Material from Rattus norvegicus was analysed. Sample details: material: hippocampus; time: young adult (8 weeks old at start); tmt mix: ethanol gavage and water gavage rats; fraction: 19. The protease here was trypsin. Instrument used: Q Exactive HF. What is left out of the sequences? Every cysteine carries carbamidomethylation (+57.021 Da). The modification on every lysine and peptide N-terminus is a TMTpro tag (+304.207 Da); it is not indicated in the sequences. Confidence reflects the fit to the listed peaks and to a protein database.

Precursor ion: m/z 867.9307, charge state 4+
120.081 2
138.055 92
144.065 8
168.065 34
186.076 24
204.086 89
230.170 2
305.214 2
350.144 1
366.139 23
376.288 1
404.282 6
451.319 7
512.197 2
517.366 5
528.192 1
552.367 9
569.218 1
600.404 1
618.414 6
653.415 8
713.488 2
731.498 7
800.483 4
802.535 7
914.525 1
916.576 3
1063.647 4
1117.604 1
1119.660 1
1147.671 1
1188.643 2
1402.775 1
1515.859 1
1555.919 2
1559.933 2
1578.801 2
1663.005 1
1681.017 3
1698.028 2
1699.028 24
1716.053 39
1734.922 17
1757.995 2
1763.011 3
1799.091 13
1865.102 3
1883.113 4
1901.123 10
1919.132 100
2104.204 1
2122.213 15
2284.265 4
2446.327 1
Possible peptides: {"VLTLANFTTK plus an N-glycan near 1753 Da; its composition is open": 0.90}
Neutral mass: 3467.694 Da
Peak annotations: 120.081 [imm. F], 138.055 [ox HexNAc fragment], 144.065 [ox HexNAc fragment], 168.065 [ox HexNAc-2H2O], 186.076 [ox HexNAc-H2O], 204.086 [ox HexNAc], 305.214 [whole tag], 366.139 [ox HexHexNAc], 376.288 [a(1)], 404.282 [b(1)], 451.319 [y(1)], 512.197 [ox HexHexNAcFuc], 517.366 [b(2)], 528.192 [ox Hex2HexNAc], 552.367 [y(2)], 600.404 [b(3)-H2O], 618.414 [b(3)], 653.415 [y(3)], 713.488 [b(4)-H2O], 731.498 [b(4)], 800.483 [y(4)], 802.535 [b(5)], 914.525 [y(5)], 916.576 [b(6)], 1063.647 [b(7)], 1147.671 [b(8)-NH3], 1716.053 [Y0], 1919.132 [Y1], 2122.213 [Y2], 2284.265 [Y3], 2446.327 [Y4]